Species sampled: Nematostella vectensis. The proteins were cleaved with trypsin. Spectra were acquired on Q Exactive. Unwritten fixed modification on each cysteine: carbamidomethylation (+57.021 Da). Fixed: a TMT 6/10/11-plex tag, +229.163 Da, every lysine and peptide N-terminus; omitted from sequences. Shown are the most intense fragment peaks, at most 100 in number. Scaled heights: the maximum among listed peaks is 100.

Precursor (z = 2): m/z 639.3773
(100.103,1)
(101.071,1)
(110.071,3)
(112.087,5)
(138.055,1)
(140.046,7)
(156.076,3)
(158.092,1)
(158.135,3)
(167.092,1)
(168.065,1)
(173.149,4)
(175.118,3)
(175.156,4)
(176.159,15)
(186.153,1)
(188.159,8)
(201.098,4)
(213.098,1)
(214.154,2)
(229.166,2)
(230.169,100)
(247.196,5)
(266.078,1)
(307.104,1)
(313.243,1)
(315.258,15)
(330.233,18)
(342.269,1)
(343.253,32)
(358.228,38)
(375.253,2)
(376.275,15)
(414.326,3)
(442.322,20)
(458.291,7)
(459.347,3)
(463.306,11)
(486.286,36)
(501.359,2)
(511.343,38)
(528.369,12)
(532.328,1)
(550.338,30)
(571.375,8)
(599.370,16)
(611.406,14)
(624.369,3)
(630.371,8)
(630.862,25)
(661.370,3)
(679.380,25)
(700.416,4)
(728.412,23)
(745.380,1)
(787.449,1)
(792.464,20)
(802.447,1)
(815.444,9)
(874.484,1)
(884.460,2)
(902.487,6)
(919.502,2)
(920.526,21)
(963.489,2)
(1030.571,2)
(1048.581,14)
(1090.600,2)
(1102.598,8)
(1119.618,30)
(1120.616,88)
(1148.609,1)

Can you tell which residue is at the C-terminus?
Lysine [K].

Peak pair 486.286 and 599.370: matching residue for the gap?
It works out to 113.084, which fits leucine or isoleucine (L/I) (residue mass 113.084).

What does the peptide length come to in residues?
Residues: 7.

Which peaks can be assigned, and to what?
* 376.275 = y1+
* 463.306 = y2+
* 550.338 = y3+
* 679.380 = y4+
* 792.464 = y5+
* 920.526 = y6+
* 358.228 = b1+
* 486.286 = b2+
* 599.370 = b3+
* 728.412 = b4+
* 815.444 = b5+
* 532.328 = y3-H2O+
* 661.370 = y4-H2O+
* 884.460 = b6-H2O+
* 330.233 = a1+
* 458.291 = a2+
* 571.375 = a3+
* 700.416 = a4+
* 787.449 = a5+
* 630.371 = parent-H2O++
* 630.862 = parent-NH3++
* 101.071 = imm Q
* 230.169 = tag ion

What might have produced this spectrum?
{"QQIESSK": 0.99}

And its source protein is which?
Lamin (NEMVEDRAFT_v1g170348, A7SGD1), residues 111 to 117.

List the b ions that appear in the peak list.
b1, b2, b3, b4 and b5.

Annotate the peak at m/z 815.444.
Ion: b5+. m/z: 815.444. Corresponds to the first 5 residues (QQIES), charge 1+.